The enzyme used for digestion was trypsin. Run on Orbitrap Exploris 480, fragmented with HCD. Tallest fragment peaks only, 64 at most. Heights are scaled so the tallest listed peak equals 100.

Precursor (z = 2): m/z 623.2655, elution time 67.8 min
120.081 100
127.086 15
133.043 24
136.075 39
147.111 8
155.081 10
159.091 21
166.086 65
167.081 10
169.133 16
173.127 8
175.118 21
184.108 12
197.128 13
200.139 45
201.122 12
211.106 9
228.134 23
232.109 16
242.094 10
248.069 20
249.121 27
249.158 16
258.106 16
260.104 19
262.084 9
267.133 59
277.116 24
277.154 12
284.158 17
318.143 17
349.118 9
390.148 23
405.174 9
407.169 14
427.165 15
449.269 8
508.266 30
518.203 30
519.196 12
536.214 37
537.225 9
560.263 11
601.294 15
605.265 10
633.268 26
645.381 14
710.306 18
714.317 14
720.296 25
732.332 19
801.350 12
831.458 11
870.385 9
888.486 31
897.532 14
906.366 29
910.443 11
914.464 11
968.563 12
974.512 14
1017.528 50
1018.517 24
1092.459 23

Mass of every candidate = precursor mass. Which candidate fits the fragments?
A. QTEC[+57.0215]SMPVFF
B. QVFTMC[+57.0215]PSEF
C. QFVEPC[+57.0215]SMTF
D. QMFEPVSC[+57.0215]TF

Option D: QMFEPVSC[+57.0215]TF.

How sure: firm, 99%
Peaks accounted for:
166.086 y1
267.133 y2
427.165 y3
710.306 y6
260.104 b2
407.169 b3
536.214 b4
633.268 b5
732.332 b6
249.121 y2-H2O
242.094 b2-H2O
390.148 b3-NH3
518.203 b4-H2O
519.196 b4-NH3
714.317 b6-H2O
801.350 b7-H2O
232.109 a2
284.158 PVS internal
349.118 SC[+57.0215]T internal
120.081 imm. F
133.043 imm. C(cam)